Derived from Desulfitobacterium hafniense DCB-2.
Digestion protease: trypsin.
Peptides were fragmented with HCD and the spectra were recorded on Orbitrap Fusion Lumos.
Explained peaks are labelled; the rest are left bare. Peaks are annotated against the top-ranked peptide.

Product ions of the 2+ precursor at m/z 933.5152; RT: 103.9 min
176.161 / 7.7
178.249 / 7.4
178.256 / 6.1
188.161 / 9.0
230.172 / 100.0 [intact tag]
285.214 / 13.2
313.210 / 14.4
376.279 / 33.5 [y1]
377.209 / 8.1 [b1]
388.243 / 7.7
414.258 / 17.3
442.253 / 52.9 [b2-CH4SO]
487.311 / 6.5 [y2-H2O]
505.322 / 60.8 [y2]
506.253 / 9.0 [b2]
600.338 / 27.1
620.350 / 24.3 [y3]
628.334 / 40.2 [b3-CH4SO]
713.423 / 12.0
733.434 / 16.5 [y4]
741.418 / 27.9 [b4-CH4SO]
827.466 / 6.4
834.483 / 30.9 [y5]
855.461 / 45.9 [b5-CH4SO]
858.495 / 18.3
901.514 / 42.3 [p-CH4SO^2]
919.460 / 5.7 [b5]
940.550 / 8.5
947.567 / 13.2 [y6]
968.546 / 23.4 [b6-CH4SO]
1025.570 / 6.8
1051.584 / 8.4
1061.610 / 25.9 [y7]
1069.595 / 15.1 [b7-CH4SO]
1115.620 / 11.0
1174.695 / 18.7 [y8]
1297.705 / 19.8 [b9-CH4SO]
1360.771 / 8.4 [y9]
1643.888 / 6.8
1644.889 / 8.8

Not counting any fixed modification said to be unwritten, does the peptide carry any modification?
Yes. What should be reported: a TMT 6/10/11-plex tag on the N-terminus, oxidation on M1 and a TMT 6/10/11-plex tag on K11.

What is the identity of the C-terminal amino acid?
Lysine, K.

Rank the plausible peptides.
[TMT6plex]-M[Oxidation]EWLNLTIDEK[TMT6plex] (near certain)